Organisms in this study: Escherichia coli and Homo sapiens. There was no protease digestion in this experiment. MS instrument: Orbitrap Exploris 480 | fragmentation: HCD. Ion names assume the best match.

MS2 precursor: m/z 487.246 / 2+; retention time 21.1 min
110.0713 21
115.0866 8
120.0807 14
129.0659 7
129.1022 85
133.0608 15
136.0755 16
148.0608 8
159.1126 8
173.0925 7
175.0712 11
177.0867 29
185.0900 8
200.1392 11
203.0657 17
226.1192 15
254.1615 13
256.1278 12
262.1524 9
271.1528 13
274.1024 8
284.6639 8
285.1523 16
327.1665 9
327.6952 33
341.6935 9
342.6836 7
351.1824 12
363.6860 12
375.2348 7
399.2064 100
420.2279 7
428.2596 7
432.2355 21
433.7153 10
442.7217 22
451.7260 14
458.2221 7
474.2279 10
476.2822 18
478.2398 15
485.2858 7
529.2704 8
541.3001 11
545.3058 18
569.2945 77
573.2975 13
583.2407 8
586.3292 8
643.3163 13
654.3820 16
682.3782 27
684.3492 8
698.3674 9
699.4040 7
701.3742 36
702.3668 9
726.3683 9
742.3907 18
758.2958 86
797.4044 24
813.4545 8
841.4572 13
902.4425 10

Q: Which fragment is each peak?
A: 177.0867 is y2; 902.4425 is y8; 451.7260 is y8++; 129.0659 is b2; 432.2355 is b4; 569.2945 is b5; 285.1523 is b5++; 682.3782 is b6; 341.6935 is b6++; 797.4044 is b7; 399.2064 is b7++; 442.7217 is b8++; 274.1024 is y3-H2O; 433.7153 is b8-H2O++; 541.3001 is a5; 654.3820 is a6; 478.2398 is precursor-H2O++; 110.0713 is immonium H; 120.0807 is immonium F

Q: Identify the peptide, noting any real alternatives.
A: AGFRHIDSA [0.99]

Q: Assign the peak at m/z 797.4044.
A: At m/z 797.4044: b7, corresponding to the first 7 residues (AGFRHID), charge 1+.

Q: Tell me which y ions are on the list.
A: y2 and y8.

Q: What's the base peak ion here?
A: The ion b7++ accounts for m/z 399.2064: the first 7 residues (AGFRHID), charge 2+.